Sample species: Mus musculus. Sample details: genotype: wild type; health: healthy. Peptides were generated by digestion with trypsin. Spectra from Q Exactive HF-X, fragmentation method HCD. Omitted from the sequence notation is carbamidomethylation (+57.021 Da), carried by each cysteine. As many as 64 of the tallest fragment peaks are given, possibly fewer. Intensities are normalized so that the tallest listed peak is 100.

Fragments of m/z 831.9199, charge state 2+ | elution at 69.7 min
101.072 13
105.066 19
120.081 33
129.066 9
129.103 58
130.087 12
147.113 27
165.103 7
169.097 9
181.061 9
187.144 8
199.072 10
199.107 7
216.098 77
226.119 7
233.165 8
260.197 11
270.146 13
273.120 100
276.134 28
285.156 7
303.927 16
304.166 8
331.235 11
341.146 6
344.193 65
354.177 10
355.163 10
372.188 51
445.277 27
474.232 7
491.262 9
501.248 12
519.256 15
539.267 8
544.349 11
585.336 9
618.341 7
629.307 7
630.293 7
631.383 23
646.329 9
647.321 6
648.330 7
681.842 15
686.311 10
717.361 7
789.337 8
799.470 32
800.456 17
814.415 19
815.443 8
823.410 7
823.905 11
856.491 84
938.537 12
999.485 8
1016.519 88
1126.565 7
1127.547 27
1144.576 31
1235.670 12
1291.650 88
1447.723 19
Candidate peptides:
1. SQGVFQCGPASVNAIK	99%
PTMs: only the fixed ones
Chemical formula: C71H115N21O23S
Calculated mass: 1661.8195 Da
Intensity explained: 80%
Backbone bonds with an ion: 13 of 15
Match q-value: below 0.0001
Measured neutral mass: 1661.825 Da
Order taken from the database: S1-Q2, P9-A10
Peak labels:
  273.120 b3+
  1016.519 y10+
  1291.650 y12+
  856.491 y9+
  216.098 b2+
  344.193 a4+
  129.103 y1-H2O+
  372.188 b4+
  120.081 imm F
  799.470 y8+
  1144.576 y11+
  276.134 int. FQ
  445.277 y4+
  147.113 y1+
  1127.547 y11-NH3+
  631.383 y6+
  519.256 b5+
  101.072 imm Q
  130.087 y1-NH3+
  501.248 b5-H2O+
  260.197 y2+
  544.349 y5+
  823.905 p-NH3++ iso1
  331.235 y3+
  199.072 b2-NH3+
  355.163 b4-NH3+
  354.177 b4-H2O+
  169.097 int. PA
  491.262 a5+
  646.329 y12++
  999.485 y10-NH3+
  304.166 int. GVF
  789.337 b7-H2O+
  629.307 b6-H2O+
  285.156 int. QGV
  1126.565 y11-H2O+
  823.410 p-NH3++
  226.119 int. GPA
  630.293 b6-NH3+
  647.321 b6+